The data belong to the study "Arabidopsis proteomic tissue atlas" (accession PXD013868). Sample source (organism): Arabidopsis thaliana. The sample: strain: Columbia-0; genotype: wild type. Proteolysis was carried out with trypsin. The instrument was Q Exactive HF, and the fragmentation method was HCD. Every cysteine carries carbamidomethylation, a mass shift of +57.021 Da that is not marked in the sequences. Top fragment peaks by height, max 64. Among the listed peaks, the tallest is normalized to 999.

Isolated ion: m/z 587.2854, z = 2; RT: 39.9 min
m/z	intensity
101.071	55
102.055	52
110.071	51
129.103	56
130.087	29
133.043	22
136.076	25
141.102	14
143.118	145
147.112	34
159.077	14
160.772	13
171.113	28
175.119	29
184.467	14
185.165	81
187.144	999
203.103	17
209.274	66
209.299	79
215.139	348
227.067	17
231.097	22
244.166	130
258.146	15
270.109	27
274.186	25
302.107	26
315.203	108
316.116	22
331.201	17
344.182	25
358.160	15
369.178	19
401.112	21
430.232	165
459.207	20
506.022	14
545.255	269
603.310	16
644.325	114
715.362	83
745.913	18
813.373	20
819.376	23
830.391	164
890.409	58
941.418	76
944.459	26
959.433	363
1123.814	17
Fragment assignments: 102.055 imm. E, 129.103 y1-H2O, 130.087 y1-NH3, 143.118 AV-CO internal, 147.112 y1, 171.113 AV internal, 187.144 a2, 215.139 b2, 244.166 y2, 315.203 y3, 316.116 EDA internal, 344.182 b3, 358.160 LED internal, 430.232 y4, 459.207 b4, 545.255 y5, 644.325 y6, 715.362 y7, 830.391 y8, 941.418 y9-H2O, 959.433 y9
Proposed peptide: TLEDAVN[Deamidated]DAPK
ID confidence: 0.99
Close rivals: none
Modified residues: deamidation on N7
Calculated mass: 1172.5561 Da
Matched intensity: 79%
Bonds covered: 9 of 10
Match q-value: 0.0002
Neutral mass: 1172.556 Da